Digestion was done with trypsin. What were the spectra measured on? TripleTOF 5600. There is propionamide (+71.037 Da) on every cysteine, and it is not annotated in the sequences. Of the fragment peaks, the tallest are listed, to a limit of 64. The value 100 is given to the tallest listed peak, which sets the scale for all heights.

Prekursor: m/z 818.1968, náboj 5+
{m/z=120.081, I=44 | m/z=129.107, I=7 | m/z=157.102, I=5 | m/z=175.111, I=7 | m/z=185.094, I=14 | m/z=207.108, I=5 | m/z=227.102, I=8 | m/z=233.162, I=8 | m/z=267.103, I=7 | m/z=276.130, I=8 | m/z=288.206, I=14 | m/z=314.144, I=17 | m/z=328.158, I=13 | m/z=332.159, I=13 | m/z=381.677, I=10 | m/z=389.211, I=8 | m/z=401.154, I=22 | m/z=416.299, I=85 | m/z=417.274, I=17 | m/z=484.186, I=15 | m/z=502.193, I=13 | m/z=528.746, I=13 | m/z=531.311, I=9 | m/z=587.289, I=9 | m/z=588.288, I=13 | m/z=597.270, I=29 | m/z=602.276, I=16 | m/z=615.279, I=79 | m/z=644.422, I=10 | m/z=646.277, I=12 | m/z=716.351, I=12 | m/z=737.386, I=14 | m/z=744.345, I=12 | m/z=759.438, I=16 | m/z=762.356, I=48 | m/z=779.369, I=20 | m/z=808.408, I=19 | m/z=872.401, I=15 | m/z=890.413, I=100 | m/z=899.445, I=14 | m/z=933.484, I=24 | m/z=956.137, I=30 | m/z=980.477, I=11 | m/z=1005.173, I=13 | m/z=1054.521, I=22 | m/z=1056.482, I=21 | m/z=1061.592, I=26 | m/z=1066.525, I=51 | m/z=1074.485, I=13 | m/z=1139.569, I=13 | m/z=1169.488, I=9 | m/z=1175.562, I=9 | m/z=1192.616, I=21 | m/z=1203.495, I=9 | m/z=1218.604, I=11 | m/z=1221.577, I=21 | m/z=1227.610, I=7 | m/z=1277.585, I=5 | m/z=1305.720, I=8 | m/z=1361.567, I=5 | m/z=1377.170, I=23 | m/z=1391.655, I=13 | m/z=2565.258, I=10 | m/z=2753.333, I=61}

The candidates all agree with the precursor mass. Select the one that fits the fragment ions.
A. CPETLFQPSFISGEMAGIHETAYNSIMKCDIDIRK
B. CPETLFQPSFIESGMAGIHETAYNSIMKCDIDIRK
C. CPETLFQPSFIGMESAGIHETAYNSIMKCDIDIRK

It is C, CPETLFQPSFIGMESAGIHETAYNSIMKCDIDIRK.

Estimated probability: 0.95
Ions assigned:
416.299  y3
759.438  y6
933.484  y7
1061.592  y8
1192.616  y9
1305.720  y10
1054.521  y17^2
1139.569  y19^2
1218.604  y21^2
2565.258  y22
899.445  y23^3
2753.333  y24
1377.170  y24^2
956.137  y25^3
1005.173  y26^3
1066.525  y28^3
401.154  b3
502.193  b4
615.279  b5
762.356  b6
890.413  b7
1074.485  b9
1221.577  b10
1391.655  b12
588.288  y9-NH3^2
484.186  b4-H2O
597.270  b5-H2O
744.345  b6-H2O
872.401  b7-H2O
1056.482  b9-H2O
587.289  a5
185.094  PS internal
227.102  PE internal
120.081  Imm-F